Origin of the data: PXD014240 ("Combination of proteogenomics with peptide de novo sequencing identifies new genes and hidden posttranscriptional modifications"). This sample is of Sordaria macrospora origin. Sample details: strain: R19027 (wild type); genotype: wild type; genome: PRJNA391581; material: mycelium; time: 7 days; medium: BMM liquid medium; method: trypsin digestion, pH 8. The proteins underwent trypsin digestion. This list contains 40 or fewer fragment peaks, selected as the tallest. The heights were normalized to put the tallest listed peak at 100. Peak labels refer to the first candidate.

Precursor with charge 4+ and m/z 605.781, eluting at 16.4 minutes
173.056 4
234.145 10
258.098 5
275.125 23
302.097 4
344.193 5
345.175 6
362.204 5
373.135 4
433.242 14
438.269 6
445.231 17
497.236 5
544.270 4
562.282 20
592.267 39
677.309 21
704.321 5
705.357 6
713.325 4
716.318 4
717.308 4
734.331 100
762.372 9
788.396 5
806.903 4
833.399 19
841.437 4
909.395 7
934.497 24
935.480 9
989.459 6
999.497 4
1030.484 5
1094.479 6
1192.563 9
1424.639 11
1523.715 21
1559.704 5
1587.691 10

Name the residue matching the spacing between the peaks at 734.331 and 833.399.
Taking the difference yields 99.068, in agreement with valine (V), residue mass 99.068.

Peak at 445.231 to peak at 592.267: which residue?
The spacing comes out at 147.036. That corresponds to methionine (M) with oxidation, residue mass 147.035.

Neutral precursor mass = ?
First m/z − 1.00728, then × 4: 2419.095 Da.

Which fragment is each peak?
234.145: y2, 362.204: y3, 433.242: y4, 562.282: y5, 677.309: y6, 734.331: y7, 833.399: y8, 275.125: b2, 445.231: b4, 592.267: b5, 705.357: b6, 762.372: b7, 909.395: b8, 1094.479: b10, 1424.639: b13, 1587.691: b14, 344.193: y3-H2O, 345.175: y3-NH3, 544.270: y5-H2O, 716.318: y7-H2O, 717.308: y7-NH3, 1030.484: b10-CH4SO, 1559.704: a14, 173.056: internal-GD, 302.097: internal-GDE, 373.135: internal-GDEA

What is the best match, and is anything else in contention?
{"HHGIM[Oxidation]IGM[Oxidation]GQKDSYVGDEAQSK": "99%"}

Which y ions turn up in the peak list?
y2, y3, y4, y5, y6, y7 and y8.